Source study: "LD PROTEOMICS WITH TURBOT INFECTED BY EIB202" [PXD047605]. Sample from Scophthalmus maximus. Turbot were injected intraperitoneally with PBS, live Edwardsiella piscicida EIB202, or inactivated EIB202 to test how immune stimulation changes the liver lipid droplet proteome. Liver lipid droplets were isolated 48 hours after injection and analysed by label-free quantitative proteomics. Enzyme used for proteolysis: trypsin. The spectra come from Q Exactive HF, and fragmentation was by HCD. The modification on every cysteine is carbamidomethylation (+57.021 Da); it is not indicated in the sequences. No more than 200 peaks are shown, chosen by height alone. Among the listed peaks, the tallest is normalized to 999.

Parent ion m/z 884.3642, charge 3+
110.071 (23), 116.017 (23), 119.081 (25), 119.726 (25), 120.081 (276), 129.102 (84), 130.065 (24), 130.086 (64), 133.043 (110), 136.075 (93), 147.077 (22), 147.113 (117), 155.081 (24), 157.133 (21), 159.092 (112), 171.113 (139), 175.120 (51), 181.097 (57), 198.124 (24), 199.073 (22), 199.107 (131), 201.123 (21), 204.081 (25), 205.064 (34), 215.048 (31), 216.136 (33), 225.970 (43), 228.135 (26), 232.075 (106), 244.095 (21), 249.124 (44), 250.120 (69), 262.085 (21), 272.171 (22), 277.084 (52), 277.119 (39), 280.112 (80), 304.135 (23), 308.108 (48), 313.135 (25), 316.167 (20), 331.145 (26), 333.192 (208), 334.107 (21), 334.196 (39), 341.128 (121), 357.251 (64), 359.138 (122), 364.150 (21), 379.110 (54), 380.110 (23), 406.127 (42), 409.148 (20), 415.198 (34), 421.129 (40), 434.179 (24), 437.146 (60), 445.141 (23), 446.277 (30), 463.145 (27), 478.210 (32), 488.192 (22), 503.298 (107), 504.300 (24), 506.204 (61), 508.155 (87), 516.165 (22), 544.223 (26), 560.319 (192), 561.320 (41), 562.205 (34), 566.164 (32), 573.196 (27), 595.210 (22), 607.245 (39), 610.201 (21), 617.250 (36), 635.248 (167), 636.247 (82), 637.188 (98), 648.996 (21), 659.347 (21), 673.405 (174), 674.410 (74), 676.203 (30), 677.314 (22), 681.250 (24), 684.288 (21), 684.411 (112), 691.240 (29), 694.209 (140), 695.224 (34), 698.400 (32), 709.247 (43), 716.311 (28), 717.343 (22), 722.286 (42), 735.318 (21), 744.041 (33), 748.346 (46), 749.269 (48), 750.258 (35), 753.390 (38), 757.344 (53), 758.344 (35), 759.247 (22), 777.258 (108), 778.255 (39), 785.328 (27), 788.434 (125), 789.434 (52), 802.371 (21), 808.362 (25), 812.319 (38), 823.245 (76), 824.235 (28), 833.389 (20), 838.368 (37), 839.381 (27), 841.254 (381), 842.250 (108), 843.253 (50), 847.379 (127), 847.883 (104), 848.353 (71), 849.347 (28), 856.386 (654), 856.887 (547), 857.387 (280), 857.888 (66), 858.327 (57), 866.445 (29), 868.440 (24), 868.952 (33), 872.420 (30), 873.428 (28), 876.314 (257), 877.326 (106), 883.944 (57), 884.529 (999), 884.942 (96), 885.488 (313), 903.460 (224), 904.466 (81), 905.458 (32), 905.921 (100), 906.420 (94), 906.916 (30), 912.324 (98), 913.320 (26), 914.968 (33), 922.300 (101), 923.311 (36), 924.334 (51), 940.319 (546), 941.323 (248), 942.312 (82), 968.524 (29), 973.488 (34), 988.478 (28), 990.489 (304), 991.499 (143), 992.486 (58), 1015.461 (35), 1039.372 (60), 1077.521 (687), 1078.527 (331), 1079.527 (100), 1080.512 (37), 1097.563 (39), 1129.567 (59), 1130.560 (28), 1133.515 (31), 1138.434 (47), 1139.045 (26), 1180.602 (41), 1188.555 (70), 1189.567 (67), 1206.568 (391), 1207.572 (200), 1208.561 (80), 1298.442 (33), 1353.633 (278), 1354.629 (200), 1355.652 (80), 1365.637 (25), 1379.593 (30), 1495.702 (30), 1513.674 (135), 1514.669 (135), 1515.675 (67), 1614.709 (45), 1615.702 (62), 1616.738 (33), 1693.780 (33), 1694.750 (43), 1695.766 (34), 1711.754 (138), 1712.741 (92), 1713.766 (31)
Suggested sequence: ACM[+15.9949]EEGM[+15.9949]VPTCFESSDDLGGLWK
ID confidence: 0.99
Calculated monoisotopic mass: 2650.0696 Da | Precursor mass error: +0.5 ppm | Share of listed intensity explained: 68% | Bonds covered: 21 of 22 | Protein match: Flavin-containing monooxygenase (SMAX5B_017607, A0A2U9C3Z0) | Protein positions: 307-329 | Taxon: Scophthalmus maximus | Stretches of unproven order: A1-C2
Peak identities: 147.113 = y(1); 333.192 = y(2); 446.277 = y(3); 503.298 = y(4); 560.319 = y(5); 673.405 = y(6); 788.434 = y(7); 903.460 = y(8); 990.489 = y(9); 1077.521 = y(10); 1206.568 = y(11); 1353.633 = y(12); 677.314 = y(12) 2+; 1513.674 = y(13); 757.344 = y(13) 2+; 1614.709 = y(14); 1711.754 = y(15); 856.386 = y(15) 2+; 905.921 = y(16) 2+; 232.075 = b(2); 379.110 = b(3); 508.155 = b(4); 637.188 = b(5); 694.209 = b(6); 841.254 = b(7); 940.319 = b(8); 1138.434 = b(10); 1298.442 = b(11); 129.102 = y(1)-H2O; 130.086 = y(1)-NH3; 316.167 = y(2)-NH3; 1188.555 = y(11)-H2O; 1694.750 = y(15)-NH3; 847.379 = y(15)-H2O 2+; 573.196 = b(5)-CH4SO; 676.203 = b(6)-H2O; 777.258 = b(7)-CH4SO; 823.245 = b(7)-H2O; 922.300 = b(8)-H2O; 204.081 = a(2); 912.324 = a(8); 171.113 = LG internal; 181.097 = PT-H2O internal; 199.107 = PT internal; 205.064 = GM[+15.9949] internal; 228.135 = LGG internal; 249.124 = FE-CO internal; 262.085 = TC internal; 277.084 = M[+15.9949]E internal; 277.119 = FE internal; 280.112 = CF-CO internal; 304.135 = GM[+15.9949]V internal; 308.108 = CF internal; 334.107 = EGM[+15.9949] internal; 341.128 = PTC-H2O internal; 359.138 = PTC internal; 364.150 = FES internal; 406.127 = M[+15.9949]EE internal; 437.146 = CFE internal; 506.204 = PTCF internal; 635.248 = PTCFE internal; 722.286 = PTCFES internal; 120.081 = F immonium; 133.043 = C(cam) immonium; 159.092 = W immonium; 334.196 = y(2) iso1; 380.110 = b(3) iso1; 504.300 = y(4) iso1; 561.320 = y(5) iso1; 636.247 = PTCFE internal iso1; 674.410 = y(6) iso1; 778.255 = b(7)-CH4SO iso1; 789.434 = y(7) iso1; 842.250 = b(7) iso1; 843.253 = b(7) iso2; 847.883 = y(15)-H2O 2+ iso1; 856.887 = y(15) 2+ iso1; 857.387 = y(15) 2+ iso2; 857.888 = y(15) 2+ iso3; 904.466 = y(8) iso1; 906.420 = y(16) 2+ iso1; 906.916 = y(16) 2+ iso2; 913.320 = a(8) iso1; 923.311 = b(8)-H2O iso1; 941.323 = b(8) iso1; 991.499 = y(9) iso1; 1078.527 = y(10) iso1; 1079.527 = y(10) iso2; 1189.567 = y(11)-H2O iso1; 1207.572 = y(11) iso1; 1354.629 = y(12) iso1; 1514.669 = y(13) iso1; 1515.675 = y(13) iso2; 1615.702 = y(14) iso1; 1695.766 = y(15)-NH3 iso1